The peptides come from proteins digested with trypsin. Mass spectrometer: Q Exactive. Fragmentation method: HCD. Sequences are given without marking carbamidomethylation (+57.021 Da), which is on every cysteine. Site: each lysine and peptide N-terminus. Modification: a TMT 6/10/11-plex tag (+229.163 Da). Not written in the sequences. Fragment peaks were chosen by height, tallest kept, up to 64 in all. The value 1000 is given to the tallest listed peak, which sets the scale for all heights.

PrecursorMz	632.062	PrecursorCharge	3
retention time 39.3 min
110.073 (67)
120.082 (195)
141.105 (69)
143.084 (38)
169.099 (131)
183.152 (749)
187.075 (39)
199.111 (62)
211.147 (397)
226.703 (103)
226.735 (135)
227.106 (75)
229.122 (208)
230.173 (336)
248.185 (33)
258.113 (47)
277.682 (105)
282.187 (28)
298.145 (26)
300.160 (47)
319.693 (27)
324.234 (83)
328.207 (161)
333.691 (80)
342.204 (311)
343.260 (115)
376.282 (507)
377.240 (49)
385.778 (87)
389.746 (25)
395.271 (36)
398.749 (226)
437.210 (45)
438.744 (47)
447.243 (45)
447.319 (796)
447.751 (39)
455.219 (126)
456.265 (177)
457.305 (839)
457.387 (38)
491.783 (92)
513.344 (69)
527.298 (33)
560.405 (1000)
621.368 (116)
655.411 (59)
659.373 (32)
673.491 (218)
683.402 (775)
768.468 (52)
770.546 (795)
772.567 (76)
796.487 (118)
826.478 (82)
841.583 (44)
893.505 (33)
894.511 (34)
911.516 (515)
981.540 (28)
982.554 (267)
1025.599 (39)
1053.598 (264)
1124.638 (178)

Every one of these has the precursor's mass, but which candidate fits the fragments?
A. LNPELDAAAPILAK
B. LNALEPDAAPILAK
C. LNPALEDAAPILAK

A
b and y ions matched: 15 for A, 12 for B and 12 for C.

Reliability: 0.99
Peaks accounted for: 141.11 [int(AP-28)], 143.08 [int(AA)], 169.10 [int(AP)], 183.15 [int(PI-28)], 187.08 [int(DA)], 199.11 [int(PE-28)], 211.15 [int(PI)], 227.11 [int(PE)], 229.12 [int(LD)], 230.17 [intact tag], 258.11 [int(DAA)], 282.19 [int(API)], 300.16 [int(LDA)], 324.23 [int(PIL)], 343.26 [b1], 376.28 [y1], 385.78 [y5^2], 395.27 [int(APIL)], 447.32 [y2], 455.22 [int(PELD)], 457.31 [b2], 560.41 [y3], 655.41 [a4], 673.49 [y4], 683.40 [b4], 770.55 [y5], 796.49 [b5], 841.58 [y6], 893.51 [b6-18], 894.51 [b6-18+i], 911.52 [b6], 982.55 [b7], 1025.60 [a8], 1053.60 [b8], 1124.64 [b9]